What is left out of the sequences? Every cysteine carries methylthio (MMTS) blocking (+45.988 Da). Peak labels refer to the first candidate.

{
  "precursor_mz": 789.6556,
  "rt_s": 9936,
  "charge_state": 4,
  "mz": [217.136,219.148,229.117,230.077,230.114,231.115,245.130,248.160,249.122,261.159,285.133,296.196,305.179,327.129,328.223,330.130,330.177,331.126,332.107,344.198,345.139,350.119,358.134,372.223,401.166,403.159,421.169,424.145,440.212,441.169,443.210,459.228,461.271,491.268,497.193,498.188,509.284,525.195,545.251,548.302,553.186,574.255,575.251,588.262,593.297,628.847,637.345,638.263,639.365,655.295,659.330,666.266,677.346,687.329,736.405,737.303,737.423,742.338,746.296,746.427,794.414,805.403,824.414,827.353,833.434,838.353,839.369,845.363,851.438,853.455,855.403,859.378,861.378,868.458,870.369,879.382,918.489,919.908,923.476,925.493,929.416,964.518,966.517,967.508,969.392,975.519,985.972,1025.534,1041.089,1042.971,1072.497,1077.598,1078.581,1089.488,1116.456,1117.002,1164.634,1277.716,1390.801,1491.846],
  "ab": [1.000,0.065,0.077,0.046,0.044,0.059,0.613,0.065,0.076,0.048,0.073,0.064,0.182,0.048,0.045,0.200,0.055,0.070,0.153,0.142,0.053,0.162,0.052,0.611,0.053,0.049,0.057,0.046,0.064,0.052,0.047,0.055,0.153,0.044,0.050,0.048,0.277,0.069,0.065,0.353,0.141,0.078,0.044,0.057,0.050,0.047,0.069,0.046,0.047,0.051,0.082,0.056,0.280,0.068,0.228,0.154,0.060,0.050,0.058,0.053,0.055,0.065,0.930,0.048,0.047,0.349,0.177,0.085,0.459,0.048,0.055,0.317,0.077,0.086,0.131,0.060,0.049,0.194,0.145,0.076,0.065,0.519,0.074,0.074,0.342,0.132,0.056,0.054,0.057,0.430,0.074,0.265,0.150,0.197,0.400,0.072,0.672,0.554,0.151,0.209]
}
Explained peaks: 217.136 -> a2 | 229.117 -> int DI | 230.077 -> int ND | 230.114 -> int GAT | 245.130 -> b2 | 249.122 -> int FT | 328.223 -> int TIL | 330.130 -> int VDD | 331.126 -> int TND | 344.198 -> b3 | 345.139 -> int DGAT | 358.134 -> int NDGA | 372.223 -> y4 | 401.166 -> int DDIG | 421.169 -> int GDFT | 443.210 -> int LVDD | 459.228 -> b4 | 509.284 -> y5 | 574.255 -> b5 | 637.345 -> y6 | 639.365 -> y12^2 | 687.329 -> b6 | 736.405 -> y7 | 737.423 -> y14-H2O^2 | 746.427 -> y14^2 | 833.434 -> y8-H2O | 851.438 -> y8 | 859.378 -> b8 | 964.518 -> y9 | 966.517 -> y19-H2O^2 | 975.519 -> y19^2 | 1077.598 -> y10 | 1089.488 -> b10-H2O | 1164.634 -> y11 | 1277.716 -> y12 | 1390.801 -> y13 | 1491.846 -> y14
Best hit: MLVDDIGDFTVTNDGATILSLLDVQHPAGK 0.99
PTMs: none; Calculated monoisotopic mass: 3154.5856 Da; Precursor error: +2.4 ppm; Share of listed intensity explained: 51%; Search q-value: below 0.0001; Protein's organism: Saccharomyces cerevisiae; Precursor neutral mass: 3154.593 Da

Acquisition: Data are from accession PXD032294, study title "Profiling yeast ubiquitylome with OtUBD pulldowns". The sample material stems from Saccharomyces cerevisiae. Recorded for this sample: material: whole cell lysate, affinity pulldown eluate; medium: YPD; time: mid-exponential phase. The protease used was trypsin. Instrument | Q Exactive.